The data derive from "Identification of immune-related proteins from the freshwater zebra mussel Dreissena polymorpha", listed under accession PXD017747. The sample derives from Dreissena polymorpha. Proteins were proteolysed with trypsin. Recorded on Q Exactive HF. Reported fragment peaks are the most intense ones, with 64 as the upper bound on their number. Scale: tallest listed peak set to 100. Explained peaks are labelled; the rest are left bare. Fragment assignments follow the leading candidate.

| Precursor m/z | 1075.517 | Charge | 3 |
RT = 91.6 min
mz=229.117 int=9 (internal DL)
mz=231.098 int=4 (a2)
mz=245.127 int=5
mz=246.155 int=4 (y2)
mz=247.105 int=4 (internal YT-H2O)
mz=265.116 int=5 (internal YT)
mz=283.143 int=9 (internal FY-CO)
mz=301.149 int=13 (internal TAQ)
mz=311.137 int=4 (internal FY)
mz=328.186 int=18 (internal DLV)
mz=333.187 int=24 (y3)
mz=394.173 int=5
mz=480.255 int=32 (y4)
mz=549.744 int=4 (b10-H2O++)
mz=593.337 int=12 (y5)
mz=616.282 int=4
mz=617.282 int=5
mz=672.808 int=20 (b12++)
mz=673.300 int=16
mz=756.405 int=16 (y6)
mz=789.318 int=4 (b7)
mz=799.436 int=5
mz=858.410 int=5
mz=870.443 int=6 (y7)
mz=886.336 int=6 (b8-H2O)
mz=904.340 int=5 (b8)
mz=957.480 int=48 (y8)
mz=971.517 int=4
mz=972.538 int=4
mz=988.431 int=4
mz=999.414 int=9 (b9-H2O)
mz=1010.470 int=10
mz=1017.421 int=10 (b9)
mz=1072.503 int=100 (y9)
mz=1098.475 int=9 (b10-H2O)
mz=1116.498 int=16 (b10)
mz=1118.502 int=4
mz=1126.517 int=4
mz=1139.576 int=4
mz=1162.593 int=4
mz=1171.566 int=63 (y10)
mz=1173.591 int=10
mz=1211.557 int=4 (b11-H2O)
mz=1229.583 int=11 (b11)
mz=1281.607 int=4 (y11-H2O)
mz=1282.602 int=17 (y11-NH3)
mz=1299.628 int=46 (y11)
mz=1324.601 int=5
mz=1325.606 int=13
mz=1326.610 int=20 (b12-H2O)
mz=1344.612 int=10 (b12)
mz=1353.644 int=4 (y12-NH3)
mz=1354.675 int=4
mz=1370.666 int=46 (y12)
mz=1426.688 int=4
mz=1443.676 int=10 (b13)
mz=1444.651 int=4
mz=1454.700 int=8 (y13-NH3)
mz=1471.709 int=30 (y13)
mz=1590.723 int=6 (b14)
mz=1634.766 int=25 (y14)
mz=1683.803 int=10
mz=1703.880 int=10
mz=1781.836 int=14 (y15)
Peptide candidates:
  EEGKC(+57.02)GQDLVLDVFYTAQVDSNYIFSAR (0.99)
Modified residues: carbamidomethylation on C5
Bonds covered: 20 of 27
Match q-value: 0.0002
Protein: Alpha-2-macroglobulin (DPMN_107739, A0A9D4K7I7)
Location: 501-528
Species: Dreissena polymorpha
Precursor neutral mass: 3223.529 Da
Order not shown by the fragments: E1-Q7, A27-R28